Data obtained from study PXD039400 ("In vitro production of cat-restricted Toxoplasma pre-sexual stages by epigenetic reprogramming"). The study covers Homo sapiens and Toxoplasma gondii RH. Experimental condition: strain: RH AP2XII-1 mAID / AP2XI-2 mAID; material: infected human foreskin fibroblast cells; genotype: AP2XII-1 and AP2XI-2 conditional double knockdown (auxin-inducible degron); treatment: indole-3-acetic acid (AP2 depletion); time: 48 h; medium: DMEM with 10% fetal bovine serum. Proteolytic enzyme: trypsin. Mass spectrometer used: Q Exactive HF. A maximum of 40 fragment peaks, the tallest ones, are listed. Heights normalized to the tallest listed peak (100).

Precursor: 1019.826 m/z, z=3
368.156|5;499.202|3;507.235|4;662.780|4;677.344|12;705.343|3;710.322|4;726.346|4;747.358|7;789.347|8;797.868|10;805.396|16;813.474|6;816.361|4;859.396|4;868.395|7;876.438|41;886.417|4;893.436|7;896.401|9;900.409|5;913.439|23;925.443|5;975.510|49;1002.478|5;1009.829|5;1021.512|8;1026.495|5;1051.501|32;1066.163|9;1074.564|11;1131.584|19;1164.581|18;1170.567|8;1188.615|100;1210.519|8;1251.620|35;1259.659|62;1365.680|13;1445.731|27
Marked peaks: 368.16 b3-NH3; 499.20 b4-NH3; 507.24 y5; 662.78 b13-NH3 2+; 677.34 y7; 797.87 b16-H2O 2+; 805.40 y8; 859.40 y9-NH3; 876.44 y9; 975.51 y10; 1074.56 y11; 1131.58 y12; 1170.57 y24-NH3 2+; 1188.62 y13; 1210.52 b11-NH3; 1259.66 y14; 1445.73 y15
First choice: QQQMAGGQHNFGGLGTWAGGVVAQGLSGMGR, 0.90
Chemical formula: C129H201N43O40S2
Monoisotopic mass: 3056.4457 Da
Intensity explained: 63%
Bonds covered: 10 of 30
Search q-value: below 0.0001
Protein match: RNA recognition motif domain-containing protein (BN1205_015220, B9PGV5)
Species: Toxoplasma gondii
Precursor neutral mass: 3056.456 Da